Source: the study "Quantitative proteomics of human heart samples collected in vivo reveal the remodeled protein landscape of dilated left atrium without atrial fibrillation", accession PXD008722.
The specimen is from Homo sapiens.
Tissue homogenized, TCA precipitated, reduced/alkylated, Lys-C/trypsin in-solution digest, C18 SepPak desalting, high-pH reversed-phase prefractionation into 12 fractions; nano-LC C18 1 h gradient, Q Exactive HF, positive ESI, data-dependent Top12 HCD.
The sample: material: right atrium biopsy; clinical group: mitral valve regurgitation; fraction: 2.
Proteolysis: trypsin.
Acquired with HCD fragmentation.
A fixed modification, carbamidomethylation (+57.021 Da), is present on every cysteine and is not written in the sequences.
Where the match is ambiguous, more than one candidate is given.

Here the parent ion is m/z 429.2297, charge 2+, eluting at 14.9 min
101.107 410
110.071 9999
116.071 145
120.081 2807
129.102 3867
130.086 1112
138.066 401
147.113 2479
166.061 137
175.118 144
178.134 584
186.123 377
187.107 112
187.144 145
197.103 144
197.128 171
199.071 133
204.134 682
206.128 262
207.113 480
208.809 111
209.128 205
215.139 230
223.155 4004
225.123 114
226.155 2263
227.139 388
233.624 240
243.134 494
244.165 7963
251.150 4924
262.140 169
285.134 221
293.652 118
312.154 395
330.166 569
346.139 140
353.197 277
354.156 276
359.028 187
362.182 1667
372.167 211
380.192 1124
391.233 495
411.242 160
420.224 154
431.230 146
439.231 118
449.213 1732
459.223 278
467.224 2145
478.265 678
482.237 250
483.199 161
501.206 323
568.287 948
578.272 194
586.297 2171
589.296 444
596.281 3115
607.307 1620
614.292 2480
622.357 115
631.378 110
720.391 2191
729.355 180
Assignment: HLESFPK
Confidence in the match: 99%
PTMs: none | Molecular formula: C40H60N10O11 | Monoisotopic mass: 856.4443 Da | Precursor mass error: +0.6 ppm | Backbone bonds with an ion: 6 of 6 | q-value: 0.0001 | Organism: Homo sapiens | Stretches of unproven order: none
Fragment ions: 147.113 y1, 244.165 y2, 391.233 y3, 478.265 y4, 607.307 y5, 720.391 y6, 251.150 b2, 380.192 b3, 467.224 b4, 614.292 b5, 129.102 y1-H2O, 130.086 y1-NH3, 226.155 y2-H2O, 227.139 y2-NH3, 589.296 y5-H2O, 362.182 b3-H2O, 449.213 b4-H2O, 596.281 b5-H2O, 223.155 a2, 439.231 a4, 586.297 a5, 420.224 precursor-H2O^2, 215.139 int. LE-CO, 225.123 int. LE-H2O, 243.134 int. LE, 312.154 int. LES-H2O, 330.166 int. LES, 101.107 imm(K), 110.071 imm(H), 120.081 imm(F)